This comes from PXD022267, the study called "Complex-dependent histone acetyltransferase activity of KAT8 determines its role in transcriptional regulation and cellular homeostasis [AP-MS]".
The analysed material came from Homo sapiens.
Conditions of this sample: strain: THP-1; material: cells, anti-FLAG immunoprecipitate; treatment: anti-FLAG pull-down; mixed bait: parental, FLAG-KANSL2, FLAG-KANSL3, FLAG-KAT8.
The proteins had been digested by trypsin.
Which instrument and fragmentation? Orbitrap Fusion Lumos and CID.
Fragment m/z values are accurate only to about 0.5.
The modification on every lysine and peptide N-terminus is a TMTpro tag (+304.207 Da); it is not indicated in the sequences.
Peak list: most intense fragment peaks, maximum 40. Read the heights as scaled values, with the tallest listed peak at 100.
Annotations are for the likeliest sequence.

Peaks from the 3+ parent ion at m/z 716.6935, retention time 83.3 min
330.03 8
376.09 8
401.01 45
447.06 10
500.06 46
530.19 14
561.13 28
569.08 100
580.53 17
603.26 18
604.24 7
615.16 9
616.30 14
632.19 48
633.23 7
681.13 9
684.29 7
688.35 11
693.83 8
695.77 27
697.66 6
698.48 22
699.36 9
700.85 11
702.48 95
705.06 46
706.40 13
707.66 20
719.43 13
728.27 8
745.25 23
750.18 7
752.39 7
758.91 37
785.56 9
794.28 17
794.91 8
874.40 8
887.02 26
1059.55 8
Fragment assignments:
y3 376.09
y4 447.06
y5 561.13
y6 632.19
y7 745.25
y8 874.40
b3 719.43
b6 1059.55
b6^2+ 530.19
b9^2+ 702.48
b10^2+ 758.91
b11^2+ 794.28
b13^2+ 887.02
y6-NH3 615.16
y7-NH3 728.27
y13-H2O^2+ 706.40
b11-H2O^2+ 785.56
y6 isotope 633.23
Ranking:
#1 WLDPNETNEIANANSR (firm)
Elemental formula: C85[13C]7H143N25[15N]2O32
Monoisotopic mass: 2147.0568 Da
Share of listed intensity explained: 46%
Species: Homo sapiens
Cleavage: one end was not made by the enzyme
Order not fixed by the main ion series: W1-D3, P4-E6, T7-N8, N14-R16